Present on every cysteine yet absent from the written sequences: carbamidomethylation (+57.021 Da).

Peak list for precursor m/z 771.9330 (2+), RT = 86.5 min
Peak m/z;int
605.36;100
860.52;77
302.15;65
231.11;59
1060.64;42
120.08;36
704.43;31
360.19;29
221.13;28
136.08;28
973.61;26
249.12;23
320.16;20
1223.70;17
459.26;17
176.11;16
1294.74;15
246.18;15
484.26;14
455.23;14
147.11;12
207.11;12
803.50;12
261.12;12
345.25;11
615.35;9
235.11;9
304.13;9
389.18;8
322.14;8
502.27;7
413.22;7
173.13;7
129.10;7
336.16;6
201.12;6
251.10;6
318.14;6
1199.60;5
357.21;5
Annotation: 147.11 y1, 246.18 y2, 345.25 y3, 605.36 y5, 704.43 y6, 803.50 y7, 860.52 y8, 973.61 y9, 1060.64 y10, 1223.70 y11, 1294.74 y12, 249.12 b2, 320.16 b3, 129.10 y1-H2O, 231.11 b2-H2O, 302.15 b3-H2O, 221.13 a2, 173.13 int(SL-CO), 201.12 int(SL), 207.11 int(AY-CO), 235.11 int(AY), 251.10 int(YS), 261.12 int(PY), 304.13 int(AYS-H2O), 318.14 int(TAY-H2O), 322.14 int(AYS), 336.16 int(TAY), 357.21 int(SLGV), 360.19 int(VPY), 459.26 int(VVPY), 120.08 imm F, 136.08 imm Y
First choice: FTAYSLGVVPYVVK (0.99)
Precursor mass error: +1.3 ppm | Matched intensity: 90% | Bonds covered: 11 of 13 | Protein match: YchJ-like middle NTF2-like domain-containing protein (AXG93_154s2140, A0A176VIF4) | Neutral mass: 1541.851 Da | Stretches of unproven order: F1-T2, P10-Y11

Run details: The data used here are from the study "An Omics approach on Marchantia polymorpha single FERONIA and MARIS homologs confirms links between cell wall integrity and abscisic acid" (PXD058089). Sample source (organism): Marchantia polymorpha. The sample: run type: fraction series; material: thallus with rhizoids; pooled conditions: Tak-1, Tak-2, Mpfer-1, Mpmri-1; extract: strong cation exchange fractionation; fraction: SCX fraction 8. Protease used: trypsin. Acquisition details: instrument Q Exactive Plus, fragmentation HCD.